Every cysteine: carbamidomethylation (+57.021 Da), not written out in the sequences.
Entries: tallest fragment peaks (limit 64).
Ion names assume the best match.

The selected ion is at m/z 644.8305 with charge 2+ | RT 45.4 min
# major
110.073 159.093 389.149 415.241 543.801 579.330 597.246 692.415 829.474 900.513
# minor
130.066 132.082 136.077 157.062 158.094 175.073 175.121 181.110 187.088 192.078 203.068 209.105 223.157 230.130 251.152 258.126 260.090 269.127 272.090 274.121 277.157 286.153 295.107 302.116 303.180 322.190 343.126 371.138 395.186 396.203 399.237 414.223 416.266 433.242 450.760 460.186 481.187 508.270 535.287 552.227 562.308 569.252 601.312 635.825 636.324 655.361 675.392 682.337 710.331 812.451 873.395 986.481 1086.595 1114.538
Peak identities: 175.121 (y1+) | 303.180 (y2+) | 416.266 (y3+) | 579.330 (y4+) | 692.415 (y5+) | 829.474 (y6+) | 415.241 (y6++) | 900.513 (y7+) | 450.760 (y7++) | 1086.595 (y8+) | 543.801 (y8++) | 601.312 (y9++) | 203.068 (b2+) | 389.149 (b3+) | 460.186 (b4+) | 597.246 (b5+) | 710.331 (b6+) | 873.395 (b7+) | 986.481 (b8+) | 1114.538 (b9+) | 158.094 (y1-NH3+) | 286.153 (y2-NH3+) | 399.237 (y3-NH3+) | 562.308 (y4-NH3+) | 675.392 (y5-NH3+) | 812.451 (y6-NH3+) | 535.287 (y8-NH3++) | 371.138 (b3-H2O+) | 175.073 (a2+) | 569.252 (a5+) | 682.337 (a6+) | 635.825 (parent-H2O++) | 181.110 (internal AH-CO) | 209.105 (internal AH) | 223.157 (internal HL-CO) | 230.130 (internal WA-CO) | 251.152 (internal HL) | 258.126 (internal WA) | 274.121 (internal DW-CO) | 277.157 (internal LY) | 302.116 (internal DW) | 322.190 (internal AHL) | 395.186 (internal WAH) | 508.270 (internal WAHL) | 110.073 (immonium H) | 136.077 (immonium Y) | 159.093 (immonium W) | 636.324 (parent-H2O++ iso1)
Suggested sequence: SDWAHLYLQR
Match confidence: very high
Not ruled out: nothing close
Modified residues: none
Bond coverage: 9 of 9
Measured neutral mass: 1287.646 Da
Residues the ladder does not order: none

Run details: In terms of species, the sample is from Homo sapiens. Dissociation method: HCD.